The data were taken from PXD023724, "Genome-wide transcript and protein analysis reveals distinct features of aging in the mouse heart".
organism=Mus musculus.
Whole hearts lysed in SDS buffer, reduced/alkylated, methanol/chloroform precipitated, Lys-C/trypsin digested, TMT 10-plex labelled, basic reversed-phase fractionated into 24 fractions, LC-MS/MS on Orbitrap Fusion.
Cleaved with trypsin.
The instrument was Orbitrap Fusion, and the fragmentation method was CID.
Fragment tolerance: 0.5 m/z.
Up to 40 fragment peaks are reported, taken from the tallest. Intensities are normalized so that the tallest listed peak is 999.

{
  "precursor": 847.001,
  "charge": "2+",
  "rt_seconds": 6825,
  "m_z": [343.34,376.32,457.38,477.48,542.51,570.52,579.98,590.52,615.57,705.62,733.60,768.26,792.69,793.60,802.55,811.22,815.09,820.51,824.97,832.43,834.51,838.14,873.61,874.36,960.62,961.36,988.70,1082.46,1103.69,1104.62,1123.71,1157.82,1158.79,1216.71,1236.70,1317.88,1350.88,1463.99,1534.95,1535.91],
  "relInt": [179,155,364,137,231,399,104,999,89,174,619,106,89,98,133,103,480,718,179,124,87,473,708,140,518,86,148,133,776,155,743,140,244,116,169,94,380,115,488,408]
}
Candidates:
  (tmt)-LNIYSPADLTK(tmt)	99%
Mods: a TMT 6/10/11-plex tag on the N-terminus and a TMT 6/10/11-plex tag on K11 | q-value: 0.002 | Measured neutral mass: 1691.987 Da | Cleavage: one end was not made by the enzyme
Peak identities:
b1	343.34
y1	376.32
b2	457.38
y2	477.48
a3	542.51
b3	570.52
y3	590.52
y4 or a4	705.62
b4	733.60
b5-18	802.55
b5	820.51
prec-18^2	838.14
y6	873.61
y7	960.62
b7	988.70
b8	1103.69
b8 iso1	1104.62
y8	1123.71
b9	1216.71
y9	1236.70
b10	1317.88
y10	1350.88